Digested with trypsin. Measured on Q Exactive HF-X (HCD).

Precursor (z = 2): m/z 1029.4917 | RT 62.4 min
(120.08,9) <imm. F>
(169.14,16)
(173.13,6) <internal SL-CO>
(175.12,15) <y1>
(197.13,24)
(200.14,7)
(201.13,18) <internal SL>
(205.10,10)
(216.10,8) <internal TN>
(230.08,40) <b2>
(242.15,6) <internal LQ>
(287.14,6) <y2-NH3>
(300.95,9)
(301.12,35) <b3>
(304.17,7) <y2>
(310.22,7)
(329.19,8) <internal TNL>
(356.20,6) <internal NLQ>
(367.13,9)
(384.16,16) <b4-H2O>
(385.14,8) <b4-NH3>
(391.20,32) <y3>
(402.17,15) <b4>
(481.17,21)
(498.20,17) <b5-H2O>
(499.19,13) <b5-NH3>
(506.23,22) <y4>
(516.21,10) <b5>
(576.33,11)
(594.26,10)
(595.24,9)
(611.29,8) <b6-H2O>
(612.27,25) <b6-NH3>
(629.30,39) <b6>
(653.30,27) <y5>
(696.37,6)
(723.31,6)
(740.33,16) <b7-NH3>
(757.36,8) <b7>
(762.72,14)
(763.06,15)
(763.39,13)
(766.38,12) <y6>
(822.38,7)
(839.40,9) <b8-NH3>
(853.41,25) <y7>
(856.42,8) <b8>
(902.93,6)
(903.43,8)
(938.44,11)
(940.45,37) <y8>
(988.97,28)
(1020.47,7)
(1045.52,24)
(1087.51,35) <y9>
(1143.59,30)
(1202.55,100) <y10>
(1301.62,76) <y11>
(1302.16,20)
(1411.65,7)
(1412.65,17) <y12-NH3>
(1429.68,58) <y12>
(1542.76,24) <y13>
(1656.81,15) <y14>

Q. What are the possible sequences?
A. DNATNLQVDFSSLFDSER
Certainty: 0.99

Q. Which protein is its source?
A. AAA family ATPase (KII88_06725, A0AB35FZT0, Leuconostoc gelidum), residues 596 to 613; number of other genes with the same peptide: 2.